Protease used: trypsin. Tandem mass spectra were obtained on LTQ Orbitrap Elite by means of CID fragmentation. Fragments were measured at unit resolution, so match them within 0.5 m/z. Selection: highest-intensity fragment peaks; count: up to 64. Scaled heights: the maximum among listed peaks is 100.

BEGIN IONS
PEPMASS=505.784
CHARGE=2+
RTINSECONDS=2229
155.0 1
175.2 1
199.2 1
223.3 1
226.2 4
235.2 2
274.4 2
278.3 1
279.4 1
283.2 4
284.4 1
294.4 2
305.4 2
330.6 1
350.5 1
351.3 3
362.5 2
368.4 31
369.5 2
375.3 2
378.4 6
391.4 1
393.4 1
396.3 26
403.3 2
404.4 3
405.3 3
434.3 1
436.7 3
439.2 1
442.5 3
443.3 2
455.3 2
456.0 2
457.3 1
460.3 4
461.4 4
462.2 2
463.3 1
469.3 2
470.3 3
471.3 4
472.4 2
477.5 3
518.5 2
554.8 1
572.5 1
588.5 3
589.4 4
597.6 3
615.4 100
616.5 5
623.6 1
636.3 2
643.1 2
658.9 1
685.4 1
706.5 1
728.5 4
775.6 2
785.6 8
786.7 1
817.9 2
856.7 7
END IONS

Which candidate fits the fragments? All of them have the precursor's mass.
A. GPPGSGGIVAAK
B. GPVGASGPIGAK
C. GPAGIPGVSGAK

C, i.e. GPAGIPGVSGAK.

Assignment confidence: 99%
Annotated peaks: 226.2 (b3); 283.2 (b4); 368.4 (a5); 378.4 (b5-H2O); 396.3 (b5); 461.4 (y5); 477.5 (y11++); 615.4 (y7); 616.5 (y7 iso1); 728.5 (y8); 785.6 (y9); 786.7 (y9 iso1); 856.7 (y10)